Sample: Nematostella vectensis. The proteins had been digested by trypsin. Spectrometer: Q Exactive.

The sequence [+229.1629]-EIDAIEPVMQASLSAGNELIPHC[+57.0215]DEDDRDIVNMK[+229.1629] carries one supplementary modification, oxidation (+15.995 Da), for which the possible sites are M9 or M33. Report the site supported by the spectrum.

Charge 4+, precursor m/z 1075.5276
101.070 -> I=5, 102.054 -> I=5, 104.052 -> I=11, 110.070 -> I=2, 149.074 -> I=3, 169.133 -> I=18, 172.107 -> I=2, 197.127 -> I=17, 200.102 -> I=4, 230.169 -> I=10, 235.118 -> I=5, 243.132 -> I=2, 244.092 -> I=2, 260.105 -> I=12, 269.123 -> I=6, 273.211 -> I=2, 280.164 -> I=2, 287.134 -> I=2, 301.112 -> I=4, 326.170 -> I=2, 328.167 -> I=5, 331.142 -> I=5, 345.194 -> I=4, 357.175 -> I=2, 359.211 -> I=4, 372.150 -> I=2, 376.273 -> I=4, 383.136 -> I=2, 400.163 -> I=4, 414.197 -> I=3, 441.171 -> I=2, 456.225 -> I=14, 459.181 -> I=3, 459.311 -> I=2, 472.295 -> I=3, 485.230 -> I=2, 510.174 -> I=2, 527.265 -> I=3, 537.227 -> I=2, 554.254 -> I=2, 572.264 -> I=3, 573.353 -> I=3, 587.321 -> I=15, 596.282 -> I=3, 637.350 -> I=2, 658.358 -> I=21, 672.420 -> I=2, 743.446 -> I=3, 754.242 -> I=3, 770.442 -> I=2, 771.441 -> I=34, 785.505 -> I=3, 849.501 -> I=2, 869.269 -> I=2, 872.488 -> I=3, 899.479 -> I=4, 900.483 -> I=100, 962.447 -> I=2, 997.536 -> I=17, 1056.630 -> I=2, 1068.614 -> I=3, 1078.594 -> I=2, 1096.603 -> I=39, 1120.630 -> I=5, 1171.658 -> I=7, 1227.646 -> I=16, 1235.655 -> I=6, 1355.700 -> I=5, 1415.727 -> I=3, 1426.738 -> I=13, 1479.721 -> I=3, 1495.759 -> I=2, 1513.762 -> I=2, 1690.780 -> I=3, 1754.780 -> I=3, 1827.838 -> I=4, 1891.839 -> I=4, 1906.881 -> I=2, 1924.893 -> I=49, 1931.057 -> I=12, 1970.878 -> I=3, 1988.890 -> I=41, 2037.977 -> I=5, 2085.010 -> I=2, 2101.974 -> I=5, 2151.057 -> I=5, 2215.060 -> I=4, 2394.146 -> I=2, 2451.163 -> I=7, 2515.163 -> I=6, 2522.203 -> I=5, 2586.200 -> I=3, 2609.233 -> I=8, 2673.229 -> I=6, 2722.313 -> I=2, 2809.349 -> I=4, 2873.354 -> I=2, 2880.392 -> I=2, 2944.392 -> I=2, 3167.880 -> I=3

The answer is M33, corresponding to [+229.1629]-EIDAIEPVMQASLSAGNELIPHC[+57.0215]DEDDRDIVNM[+15.9949]K[+229.1629]. Agreement with b9 at 1227.646, b11 at 1426.738 and y14 at 1988.890 is found for M33 but not for M9.

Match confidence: confident, 99%
Marked peaks:
101.070: imm(Q)
102.054: imm(E)
104.052: imm(M)
110.070: imm(H)
169.133: int. PV-CO
172.107: int. QA-CO
197.127: int. PV
200.102: int. QA
230.169: intact tag
235.118: int. PH
243.132: int. IE
244.092: int. NE
260.105: int. MQ
269.123: int. QAS-H2O
287.134: int. QAS
301.112: int. GNE
326.170: int. EPV
328.167: int. PVM
331.142: int. MQA
357.175: int. NEL
359.211: b1
372.150: int. AGNE
376.273: y1
414.197: int. GNEL
456.225: int. PVMQ
459.311: y2-CH4SO
472.295: b2
510.174: int. PHC[+57.0215]D
527.265: int. PVMQA
573.353: y3-CH4SO
587.321: b3
637.350: y3
658.358: b4
672.420: y4-CH4SO
743.446: a5
754.242: int. PHC[+57.0215]DED
771.441: b5
785.505: y5-CH4SO
849.501: y5
872.488: a6
900.483: b6
997.536: b7
1056.630: y7-CH4SO
1068.614: a8
1078.594: b8-H2O
1096.603: b8
1120.630: y7
1171.658: y8-CH4SO
1227.646: b9
1235.655: y8
1355.700: b10
1415.727: y10-CH4SO
1426.738: b11
1479.721: y10
1495.759: b12-H2O
1513.762: b12
1690.780: y12-CH4SO
1754.780: y12
1827.838: y13-CH4SO
1891.839: y13
1924.893: y14-CH4SO
1970.878: y14-H2O
1988.890: y14
2037.977: y15-CH4SO
2085.010: b18
2101.974: y15
2151.057: y16-CH4SO
2215.060: y16
2394.146: y18-CH4SO
2451.163: y19-CH4SO
2515.163: y19
2522.203: y20-CH4SO
2586.200: y20
2609.233: y21-CH4SO
2673.229: y21
2722.313: y22-CH4SO
2809.349: y23-CH4SO
2873.354: y23
2880.392: y24-CH4SO
2944.392: y24